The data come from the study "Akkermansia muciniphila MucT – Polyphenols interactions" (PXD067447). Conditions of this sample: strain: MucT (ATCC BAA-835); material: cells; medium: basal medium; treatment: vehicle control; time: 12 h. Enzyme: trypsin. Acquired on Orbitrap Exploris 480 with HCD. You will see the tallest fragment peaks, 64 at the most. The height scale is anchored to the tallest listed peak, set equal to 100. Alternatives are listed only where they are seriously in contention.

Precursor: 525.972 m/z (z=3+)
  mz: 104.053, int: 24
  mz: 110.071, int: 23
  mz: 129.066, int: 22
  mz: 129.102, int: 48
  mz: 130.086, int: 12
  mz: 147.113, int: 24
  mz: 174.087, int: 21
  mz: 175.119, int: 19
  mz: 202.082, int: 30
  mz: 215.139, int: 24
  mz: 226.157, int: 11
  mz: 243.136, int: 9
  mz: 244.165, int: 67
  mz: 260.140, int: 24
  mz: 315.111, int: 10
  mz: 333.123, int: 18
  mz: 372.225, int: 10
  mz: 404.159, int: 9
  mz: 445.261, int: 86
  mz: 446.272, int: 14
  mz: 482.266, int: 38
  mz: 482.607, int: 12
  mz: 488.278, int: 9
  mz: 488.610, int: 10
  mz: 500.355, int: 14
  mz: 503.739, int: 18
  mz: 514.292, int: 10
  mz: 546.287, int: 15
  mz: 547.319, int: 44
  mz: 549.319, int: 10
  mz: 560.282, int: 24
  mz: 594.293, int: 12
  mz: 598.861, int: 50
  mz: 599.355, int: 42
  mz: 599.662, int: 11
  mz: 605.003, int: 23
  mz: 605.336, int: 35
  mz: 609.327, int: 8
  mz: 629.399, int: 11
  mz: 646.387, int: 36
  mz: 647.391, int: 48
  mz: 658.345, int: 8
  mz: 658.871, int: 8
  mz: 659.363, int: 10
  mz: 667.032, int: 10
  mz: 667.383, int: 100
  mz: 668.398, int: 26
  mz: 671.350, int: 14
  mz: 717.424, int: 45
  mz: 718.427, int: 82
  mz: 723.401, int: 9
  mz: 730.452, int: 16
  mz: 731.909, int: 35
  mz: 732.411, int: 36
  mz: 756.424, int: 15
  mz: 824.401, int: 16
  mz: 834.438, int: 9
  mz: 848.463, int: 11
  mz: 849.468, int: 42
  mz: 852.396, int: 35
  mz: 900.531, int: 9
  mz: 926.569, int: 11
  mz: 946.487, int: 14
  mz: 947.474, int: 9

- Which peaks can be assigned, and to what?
  667.383 [y11²⁺], 445.261 [y11³⁺], 598.861 [y10²⁺], 732.411 [y12²⁺ iso1], 731.909 [y12²⁺], 215.139 [a2], 110.071 [imm. H], 175.119 [y1], 730.452 [y6], 500.355 [y4], 926.569 [y8], 629.399 [y5], 488.610 [y12³⁺ iso1], 488.278 [y12³⁺], 243.136 [b2], 723.401 [y12-NH3²⁺], 658.871 [y11-NH3²⁺]

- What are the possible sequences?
  LEHNRPVTEVLLR (secure, 99%)
Probable second peptide in the scan: NSMAVTALSR [z=2] - 202.082 [b2], 333.123 [b3], 404.159 [b4], 446.272 [y4], 547.319 [y5], 646.387 [y6], 717.424 [y7], 848.463 [y8]